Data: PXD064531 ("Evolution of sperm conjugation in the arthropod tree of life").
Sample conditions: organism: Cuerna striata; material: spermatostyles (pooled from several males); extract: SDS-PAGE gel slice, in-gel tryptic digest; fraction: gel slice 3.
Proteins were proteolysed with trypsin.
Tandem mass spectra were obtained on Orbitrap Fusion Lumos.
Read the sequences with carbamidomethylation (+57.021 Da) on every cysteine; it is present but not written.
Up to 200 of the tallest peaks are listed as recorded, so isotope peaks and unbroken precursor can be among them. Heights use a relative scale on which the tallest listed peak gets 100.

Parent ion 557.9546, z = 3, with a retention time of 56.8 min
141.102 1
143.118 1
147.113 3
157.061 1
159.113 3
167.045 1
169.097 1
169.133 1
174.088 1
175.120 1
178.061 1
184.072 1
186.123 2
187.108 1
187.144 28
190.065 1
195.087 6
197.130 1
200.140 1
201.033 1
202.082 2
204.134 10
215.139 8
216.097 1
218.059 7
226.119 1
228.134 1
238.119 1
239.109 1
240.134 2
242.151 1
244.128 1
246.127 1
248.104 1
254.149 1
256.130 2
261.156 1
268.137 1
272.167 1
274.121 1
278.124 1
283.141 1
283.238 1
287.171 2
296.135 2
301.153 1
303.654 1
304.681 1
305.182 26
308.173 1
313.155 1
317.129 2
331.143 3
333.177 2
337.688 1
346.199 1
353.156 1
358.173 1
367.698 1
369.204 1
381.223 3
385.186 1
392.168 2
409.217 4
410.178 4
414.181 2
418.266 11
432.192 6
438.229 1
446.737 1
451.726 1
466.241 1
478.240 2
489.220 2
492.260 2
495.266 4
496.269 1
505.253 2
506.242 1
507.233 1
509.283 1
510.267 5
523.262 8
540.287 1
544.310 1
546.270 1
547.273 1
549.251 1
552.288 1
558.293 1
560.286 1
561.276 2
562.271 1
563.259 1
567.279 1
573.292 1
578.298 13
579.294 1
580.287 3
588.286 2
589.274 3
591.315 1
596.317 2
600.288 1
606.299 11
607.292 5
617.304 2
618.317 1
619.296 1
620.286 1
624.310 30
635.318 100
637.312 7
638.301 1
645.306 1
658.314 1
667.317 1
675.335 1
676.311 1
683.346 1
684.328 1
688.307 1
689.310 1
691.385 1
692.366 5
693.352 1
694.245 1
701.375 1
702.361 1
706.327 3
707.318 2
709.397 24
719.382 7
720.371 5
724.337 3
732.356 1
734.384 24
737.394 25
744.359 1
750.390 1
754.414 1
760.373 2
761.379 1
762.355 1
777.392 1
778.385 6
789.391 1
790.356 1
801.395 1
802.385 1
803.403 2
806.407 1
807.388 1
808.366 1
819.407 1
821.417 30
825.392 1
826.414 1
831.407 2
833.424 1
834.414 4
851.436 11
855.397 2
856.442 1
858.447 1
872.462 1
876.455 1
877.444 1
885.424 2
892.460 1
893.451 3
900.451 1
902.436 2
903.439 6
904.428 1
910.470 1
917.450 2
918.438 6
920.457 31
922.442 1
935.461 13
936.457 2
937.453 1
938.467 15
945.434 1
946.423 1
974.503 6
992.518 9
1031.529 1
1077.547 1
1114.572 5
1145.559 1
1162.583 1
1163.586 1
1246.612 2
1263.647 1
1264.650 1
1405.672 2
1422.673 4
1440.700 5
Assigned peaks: y6 at 635.318, b9-H2O at 920.457, b6 at 624.310, y8 at 821.417, a2 at 187.144, y3 at 305.182, b7 at 737.394, a7 at 709.397, y7 at 734.384, b9 at 938.467, y5 at 578.298, y9 at 935.461, y4 at 418.266, b6-H2O at 606.299, b8 at 851.436, y2 at 204.134, b2 at 215.139, internal GC at 218.059, b7-H2O at 719.382, y9-NH3 at 918.438, internal GCIT at 432.192, internal GH at 195.087, b7-NH3 at 720.371, b5 at 510.267, y14-NH3 at 1440.700, b4 at 409.217, internal GHTN at 410.178, b8-NH3 at 834.414, internal GCI at 331.143, y1 at 147.113, a4 at 381.223, internal GHT at 296.135, b5-H2O at 492.260, y9-H2O at 917.450, internal VGC at 317.129, y8-H2O at 803.403, a6 at 596.317, y12-NH3 at 1246.612, y6-H2O at 617.304, internal NS at 202.082, y3-H2O at 287.171, y2-H2O at 186.123, y9 isotope at 936.457, y11-NH3 at 1145.559, b7++ at 369.204, internal NS-H2O at 184.072, y2-NH3 at 187.108, internal TN at 216.097, y11 at 1162.583, internal GHT-H2O at 278.124, b13-H2O++ at 675.335, y7++ at 367.698, internal HTNI at 466.241, b6-H2O++ at 303.654, b8-H2O at 833.424, y15-NH3++ at 777.392, internal NSV-H2O at 283.141, internal HTN at 353.156, internal CI-CO at 246.127, internal NI at 228.134, internal CI at 274.121, internal GC-CO at 190.065, a9 at 910.470, y5-H2O at 560.286, internal NSV at 301.153, internal NS-CO at 174.088, internal NSVG at 358.173, internal LGH at 308.173, internal SVG-H2O at 226.119, b2-H2O at 197.130, internal NI-CO at 200.140, y11 isotope at 1163.586, b3-H2O at 254.149, internal SVG at 244.128, y9 2nd isotope at 937.453
Potential peptides:
  TLGHTNINSVGCITGK 0.99
Modifications: only the fixed ones
Explained intensity: 73%
Stretches of unproven order: T1-L2, G3-H4